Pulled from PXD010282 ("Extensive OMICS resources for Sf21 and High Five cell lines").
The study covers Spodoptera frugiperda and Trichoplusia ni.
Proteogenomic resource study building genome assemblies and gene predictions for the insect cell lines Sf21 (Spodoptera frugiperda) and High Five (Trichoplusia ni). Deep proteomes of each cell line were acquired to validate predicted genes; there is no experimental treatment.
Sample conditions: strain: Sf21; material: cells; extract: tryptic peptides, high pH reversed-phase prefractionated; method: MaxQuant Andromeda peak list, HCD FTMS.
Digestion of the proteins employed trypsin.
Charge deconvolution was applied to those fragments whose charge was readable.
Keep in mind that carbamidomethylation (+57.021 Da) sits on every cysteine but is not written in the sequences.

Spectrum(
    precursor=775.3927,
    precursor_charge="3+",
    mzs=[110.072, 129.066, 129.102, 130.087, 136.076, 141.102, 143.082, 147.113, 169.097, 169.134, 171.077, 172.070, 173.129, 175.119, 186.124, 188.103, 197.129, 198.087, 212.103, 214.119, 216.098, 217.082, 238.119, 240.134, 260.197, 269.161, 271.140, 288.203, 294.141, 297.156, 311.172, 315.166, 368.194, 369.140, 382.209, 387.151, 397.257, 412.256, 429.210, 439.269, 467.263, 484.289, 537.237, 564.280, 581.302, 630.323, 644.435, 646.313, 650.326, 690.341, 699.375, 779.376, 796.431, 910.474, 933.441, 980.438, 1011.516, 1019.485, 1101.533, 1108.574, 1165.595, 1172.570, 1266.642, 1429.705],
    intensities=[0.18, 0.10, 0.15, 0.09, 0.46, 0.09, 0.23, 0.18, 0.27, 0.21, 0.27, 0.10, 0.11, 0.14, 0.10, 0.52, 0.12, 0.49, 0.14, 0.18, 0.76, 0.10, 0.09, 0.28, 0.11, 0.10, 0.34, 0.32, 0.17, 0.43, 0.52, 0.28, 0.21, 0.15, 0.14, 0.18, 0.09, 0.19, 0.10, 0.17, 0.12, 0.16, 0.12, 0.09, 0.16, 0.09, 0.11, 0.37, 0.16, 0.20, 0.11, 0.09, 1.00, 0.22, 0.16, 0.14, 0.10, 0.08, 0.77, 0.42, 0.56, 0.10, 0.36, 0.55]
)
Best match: NTVNPVNGVYTGPTNPSQSHIK [99%]
Theoretical neutral mass: 2323.1557 Da | Error: +0.3 ppm | Intensity explained: 64% | Bond coverage: 15 of 21
Fragment annotation:
110.072  imm(H)
129.102  y1-H2O
130.087  y1-NH3
136.076  imm(Y)
147.113  y1
169.134  internal PV-CO
172.070  internal NG
186.124  internal VN-CO
188.103  a2
197.129  internal PV
198.087  b2-H2O
212.103  internal NP
214.119  internal VN
216.098  b2
260.197  y2
271.140  internal VNG
297.156  b3-H2O
311.172  internal VNP
315.166  b3
368.194  internal PVNG
397.257  y3
429.210  b4
467.263  y4-NH3
484.289  y4
537.237  internal PSQSH
630.323  internal PVNGVY
650.326  internal PSQSHI
699.375  y6
796.431  y7
910.474  y8
1011.516  y9
1108.574  y10
1165.595  y11
1266.642  y12
1429.705  y13